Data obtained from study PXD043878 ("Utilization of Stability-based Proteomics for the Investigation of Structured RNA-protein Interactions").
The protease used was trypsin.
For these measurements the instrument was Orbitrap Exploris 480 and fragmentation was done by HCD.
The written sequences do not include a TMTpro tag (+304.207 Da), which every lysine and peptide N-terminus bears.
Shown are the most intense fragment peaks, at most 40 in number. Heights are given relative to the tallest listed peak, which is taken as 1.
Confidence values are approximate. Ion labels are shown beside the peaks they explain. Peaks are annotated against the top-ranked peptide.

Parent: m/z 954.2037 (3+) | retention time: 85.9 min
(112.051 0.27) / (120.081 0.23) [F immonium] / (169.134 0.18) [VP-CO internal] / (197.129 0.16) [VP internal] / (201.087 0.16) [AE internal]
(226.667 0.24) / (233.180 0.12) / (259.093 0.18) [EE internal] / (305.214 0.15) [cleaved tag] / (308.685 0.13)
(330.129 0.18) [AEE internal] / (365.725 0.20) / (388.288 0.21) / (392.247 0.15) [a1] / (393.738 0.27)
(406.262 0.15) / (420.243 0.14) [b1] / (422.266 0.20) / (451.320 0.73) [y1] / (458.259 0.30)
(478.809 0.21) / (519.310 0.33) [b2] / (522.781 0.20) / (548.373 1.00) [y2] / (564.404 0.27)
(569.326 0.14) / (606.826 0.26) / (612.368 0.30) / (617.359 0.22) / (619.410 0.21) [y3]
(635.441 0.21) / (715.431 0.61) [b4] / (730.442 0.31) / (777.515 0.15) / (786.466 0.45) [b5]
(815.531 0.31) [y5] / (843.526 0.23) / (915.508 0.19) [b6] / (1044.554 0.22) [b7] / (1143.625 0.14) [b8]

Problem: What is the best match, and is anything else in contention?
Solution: DVPVAEEVSALFAGELNPVAPK (0.99)

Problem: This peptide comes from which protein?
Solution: AP-3 complex subunit delta-1 (AP3D1, O14617), residues 589 to 610.